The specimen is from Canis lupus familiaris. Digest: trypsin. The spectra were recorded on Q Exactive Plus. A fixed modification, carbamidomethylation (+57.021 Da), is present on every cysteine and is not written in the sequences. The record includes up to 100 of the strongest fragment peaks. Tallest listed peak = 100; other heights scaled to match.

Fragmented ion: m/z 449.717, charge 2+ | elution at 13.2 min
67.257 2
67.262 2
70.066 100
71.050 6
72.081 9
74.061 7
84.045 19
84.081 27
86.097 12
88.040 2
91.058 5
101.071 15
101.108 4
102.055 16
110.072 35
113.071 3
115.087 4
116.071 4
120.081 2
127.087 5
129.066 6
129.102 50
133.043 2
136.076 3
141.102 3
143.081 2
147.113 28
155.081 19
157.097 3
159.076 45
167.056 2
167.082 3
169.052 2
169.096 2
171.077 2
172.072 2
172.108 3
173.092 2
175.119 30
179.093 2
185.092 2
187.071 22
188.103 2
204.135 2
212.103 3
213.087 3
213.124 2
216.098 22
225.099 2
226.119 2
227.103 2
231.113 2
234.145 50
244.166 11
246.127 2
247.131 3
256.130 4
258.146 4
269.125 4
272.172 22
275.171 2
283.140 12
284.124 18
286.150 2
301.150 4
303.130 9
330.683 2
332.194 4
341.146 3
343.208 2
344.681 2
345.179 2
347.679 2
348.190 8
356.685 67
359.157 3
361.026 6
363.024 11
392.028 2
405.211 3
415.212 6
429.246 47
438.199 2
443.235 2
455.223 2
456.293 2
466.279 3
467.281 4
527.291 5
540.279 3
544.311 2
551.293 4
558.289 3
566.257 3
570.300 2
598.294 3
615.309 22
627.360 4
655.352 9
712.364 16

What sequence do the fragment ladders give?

Neutral mass 897.419 Da (precursor m/z 449.717, 2+).

y series, C-terminal residue first, counted from water plus a proton (19.018):
y1 147.113: +128.095 = K
y2 275.171: +128.058 = Q
y3 332.194: +57.023 = G
y4 429.246: +97.052 = P
y5 558.289: +129.043 = E
y6 615.309: +57.020 = G
y7 712.364: +97.055 = P
Between the last y ion and the whole peptide (MH+): 186.06 = possibly W, or A + D, or E + G (order not shown)

From the N-terminus, the b series, with one proton (1.007) as its origin:
b 187.071: +186.064 = possibly W, or A + D, or E + G (order not shown)
b 284.124: +97.053 = P
b 341.146: +57.022 = G

Partial sequence: <gap 186.064>PGEPGQK.

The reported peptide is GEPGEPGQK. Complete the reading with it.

GE weighs 186.064, for the gap of 186.064.
Whole peptide: calculated 897.419 Da, measured 897.419.

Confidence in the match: confident
Peak identities: 70.066 (P immonium), 84.045 (E-H2O immonium), 84.081 (K-NH3 immonium), 101.071 (Q immonium), 101.108 (K immonium), 102.055 (E immonium), 127.087 (PG-CO internal), 129.102 (y1-H2O), 147.113 (y1), 155.081 (PG internal), 159.076 (a2), 187.071 (b2), 227.103 (EP internal), 256.130 (a3), 258.146 (y2-NH3), 275.171 (y2), 283.140 (PGQ internal), 284.124 (b3), 332.194 (y3), 341.146 (b4), 347.679 (y7-H2O++), 356.685 (y7++), 429.246 (y4), 438.199 (PGEPG internal), 540.279 (y5-H2O), 558.289 (y5), 566.257 (PGEPGQ internal), 615.309 (y6), 712.364 (y7)